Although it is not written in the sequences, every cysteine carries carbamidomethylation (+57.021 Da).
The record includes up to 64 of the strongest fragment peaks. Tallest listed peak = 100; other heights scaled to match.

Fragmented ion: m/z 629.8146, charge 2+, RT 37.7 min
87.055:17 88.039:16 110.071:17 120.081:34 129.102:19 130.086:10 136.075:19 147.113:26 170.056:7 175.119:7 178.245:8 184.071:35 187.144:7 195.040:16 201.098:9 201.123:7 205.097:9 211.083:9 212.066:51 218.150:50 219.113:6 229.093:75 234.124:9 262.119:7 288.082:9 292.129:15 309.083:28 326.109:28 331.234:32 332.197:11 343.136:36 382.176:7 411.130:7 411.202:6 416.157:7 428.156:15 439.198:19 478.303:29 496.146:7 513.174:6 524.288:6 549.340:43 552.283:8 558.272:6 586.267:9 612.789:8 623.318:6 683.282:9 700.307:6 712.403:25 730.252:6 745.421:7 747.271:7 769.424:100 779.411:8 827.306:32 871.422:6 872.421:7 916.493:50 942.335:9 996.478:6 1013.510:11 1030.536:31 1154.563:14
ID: NNNFGYAFIAK 99%
Modified residues: none | Elemental formula: C59H83N15O16 | Explained intensity: 69% | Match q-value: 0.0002 | Precursor neutral mass: 1257.615 Da | Residues the ladder does not order: none
Ions assigned: 769.424 is y7; 229.093 is b2; 212.066 is b2-NH3; 916.493 is y8; 218.150 is y2; 549.340 is y5; 343.136 is b3; 120.081 is imm F; 331.234 is y3; 1030.536 is y9; 478.303 is y4; 326.109 is b3-NH3; 147.113 is y1; 712.403 is y6; 439.198 is internal-FGYA; 129.102 is y1-H2O; 136.075 is imm Y; 87.055 is a1; 292.129 is internal-GYA; 1013.510 is y9-NH3; 332.197 is internal-AFI; 130.086 is y1-NH3; 211.083 is b2-H2O; 205.097 is internal-FG; 201.098 is a2; 234.124 is internal-NF-CO; 201.123 is y2-NH3; 262.119 is internal-NF; 382.176 is internal-YAF; 219.113 is internal-AF

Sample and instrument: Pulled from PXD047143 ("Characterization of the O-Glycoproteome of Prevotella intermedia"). The sample originates from Prevotella intermedia ATCC 25611 = DSM 20706. The sample: strain: ATCC 25611. Protein digestion was performed with trypsin. Fragmentation was carried out by HCD, with Orbitrap Fusion Lumos as the instrument.